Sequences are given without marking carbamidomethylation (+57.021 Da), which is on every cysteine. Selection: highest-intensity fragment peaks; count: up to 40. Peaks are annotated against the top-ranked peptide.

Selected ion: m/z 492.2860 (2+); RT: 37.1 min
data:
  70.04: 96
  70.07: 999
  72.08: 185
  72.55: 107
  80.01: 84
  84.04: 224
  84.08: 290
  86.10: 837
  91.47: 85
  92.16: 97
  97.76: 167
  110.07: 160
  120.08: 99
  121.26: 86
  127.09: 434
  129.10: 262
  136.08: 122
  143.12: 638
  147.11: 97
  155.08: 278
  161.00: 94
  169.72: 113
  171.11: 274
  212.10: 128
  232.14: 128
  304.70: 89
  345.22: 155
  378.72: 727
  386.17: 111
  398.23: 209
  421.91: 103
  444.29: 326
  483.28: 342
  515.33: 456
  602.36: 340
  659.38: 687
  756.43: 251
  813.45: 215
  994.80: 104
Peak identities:
immonium P 70.07
immonium V 72.08
immonium L/I 86.10
internal-GP-28 127.09
a2 143.12
internal-GP 155.08
b2 171.11
internal-GPG 212.10
y2 232.14
y3 345.22
y8(2+) 378.72
y9-18(2+) 398.23
y4 444.29
precursor-18(2+) 483.28
y5 515.33
y6 602.36
y7 659.38
y8 756.43
y9 813.45
Top candidate: GLGPGSAVLGR - 99%
Modified residues: none | Formula: C42H74N14O13 | Calculated mass: 982.5560 Da | Precursor mass error: +1.5 ppm | Bonds covered: 8 of 10 | Protein match: RAS protein activator like-3 (RASAL3, Q86YV0) | Residues: 372-382 | Measured neutral mass: 982.557 Da

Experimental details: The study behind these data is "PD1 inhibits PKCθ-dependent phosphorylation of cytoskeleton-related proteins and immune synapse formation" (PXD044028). The sample derives from Homo sapiens. Recorded for this sample: material: primary CD4 T cells; extract: anti-PKCθ immunoprecipitation. The enzyme used for digestion was trypsin.